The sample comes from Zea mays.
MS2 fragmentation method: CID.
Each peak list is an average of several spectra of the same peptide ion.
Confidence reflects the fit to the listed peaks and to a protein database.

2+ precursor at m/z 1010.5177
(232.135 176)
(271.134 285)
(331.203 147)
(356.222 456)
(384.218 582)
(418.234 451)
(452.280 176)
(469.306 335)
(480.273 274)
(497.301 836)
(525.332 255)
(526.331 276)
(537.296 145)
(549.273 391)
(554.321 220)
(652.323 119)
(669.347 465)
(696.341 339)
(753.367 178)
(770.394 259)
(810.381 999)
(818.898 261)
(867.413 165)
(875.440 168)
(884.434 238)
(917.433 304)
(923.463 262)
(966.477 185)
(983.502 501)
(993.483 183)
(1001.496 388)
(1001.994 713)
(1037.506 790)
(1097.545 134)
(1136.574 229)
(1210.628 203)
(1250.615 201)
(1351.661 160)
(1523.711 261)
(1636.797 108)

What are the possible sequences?
VGNILGDTNVNINFMSVGR 99%

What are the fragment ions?
232.135 y2, 331.203 y3, 418.234 y4, 549.273 y5, 696.341 y6, 810.381 y7, 923.463 y8, 1037.506 y9, 1136.574 y10, 1250.615 y11, 1351.661 y12, 1523.711 y14, 1636.797 y15, 818.898 y15(2+), 875.440 y16(2+), 271.134 b3, 384.218 b4, 497.301 b5, 554.321 b6, 669.347 b7, 770.394 b8, 884.434 b9, 983.502 b10, 1097.545 b11, 1210.628 b12, 480.273 b5-17, 537.296 b6-17, 652.323 b7-17, 753.367 b8-17, 867.413 b9-17, 966.477 b10-17, 356.222 a4, 469.306 a5, 526.331 a6, 1001.496 precursor-18(2+), 1001.994 precursor-17(2+)

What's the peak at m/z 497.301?
Assignment for m/z 497.301: b5, i.e. the first 5 residues (VGNIL), charge 1+.

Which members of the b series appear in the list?
b3, b4, b5, b6, b7, b8, b9, b10, b11 and b12.